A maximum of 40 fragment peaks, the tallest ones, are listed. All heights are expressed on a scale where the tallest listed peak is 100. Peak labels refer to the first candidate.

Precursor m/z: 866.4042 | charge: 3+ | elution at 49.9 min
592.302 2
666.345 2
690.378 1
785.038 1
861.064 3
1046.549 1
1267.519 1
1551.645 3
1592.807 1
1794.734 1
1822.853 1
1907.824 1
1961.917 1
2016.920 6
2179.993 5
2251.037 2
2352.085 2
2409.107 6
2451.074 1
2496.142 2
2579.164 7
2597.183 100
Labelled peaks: y6+ = 690.378, y9+ +NEL = 1046.549, y10++ +H = 592.302, y13+ +YVF = 1592.807, y15+ +DD = 1822.853, y17+ +GH = 2016.920, y18+ +Y = 2179.993, y19+ +A = 2251.037, y20+ +T = 2352.085, y21+ +G = 2409.107, y22+ +S = 2496.142, b12+ = 1267.519, b14+ +FH = 1551.645, b16+ +NE = 1794.734, b17+ +L = 1907.824, b22+ = 2451.074, parent+ = 2597.183
Rank 1: TSGTAYGHDDYVFHNELLQSQSK (0.99)
Formula: C113H165N31O40
Precursor mass error: +3.0 ppm
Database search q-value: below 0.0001
Order not shown by the fragments: G7-H8, Y11-V12, N15-E16, L18-S22

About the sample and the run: For digestion, trypsin was used. The mass spectrometer was timsTOF Pro.